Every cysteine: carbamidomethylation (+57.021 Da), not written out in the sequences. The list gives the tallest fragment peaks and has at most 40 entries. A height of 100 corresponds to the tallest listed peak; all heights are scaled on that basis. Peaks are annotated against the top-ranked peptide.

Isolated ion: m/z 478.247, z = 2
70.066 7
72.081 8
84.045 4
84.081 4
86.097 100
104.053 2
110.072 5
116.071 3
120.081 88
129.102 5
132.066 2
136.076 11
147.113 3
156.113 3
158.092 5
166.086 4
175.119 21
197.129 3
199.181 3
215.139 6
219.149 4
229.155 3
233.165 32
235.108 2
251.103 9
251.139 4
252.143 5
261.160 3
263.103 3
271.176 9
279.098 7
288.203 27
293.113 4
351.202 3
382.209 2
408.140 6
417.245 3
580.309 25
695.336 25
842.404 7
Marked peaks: imm. L/I 86.097 | imm. F 120.081 | a2 233.165 | y2 288.203 | y5 695.336 | y4 580.309 | y1 175.119 | imm. Y 136.076 | int DY-CO 251.103 | y2-NH3 271.176 | int DY 279.098 | y6 842.404 | int DYE 408.140 | y1-NH3 158.092 | int YE 293.113 | imm. E-H2O 84.045 | y3 417.245 | int FD 263.103 | b2 261.160 | int FD-CO 235.108
Peptide: LFDYEIR, probability 0.99
Mods: none
Chemical formula: C45H66N10O13
Calculated mass: 954.4811 Da
Share of listed intensity explained: 83%
Cleavages seen: 6 of 6
Neutral mass: 954.479 Da

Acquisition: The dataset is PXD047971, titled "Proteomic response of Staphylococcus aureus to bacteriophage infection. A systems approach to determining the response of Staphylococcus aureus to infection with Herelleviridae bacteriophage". The sample is from Staphylococcus aureus. Sample details: strain: SA191REV (sequence type 239); material: cells; medium: LB. Enzyme: trypsin. The data come from Q Exactive HF.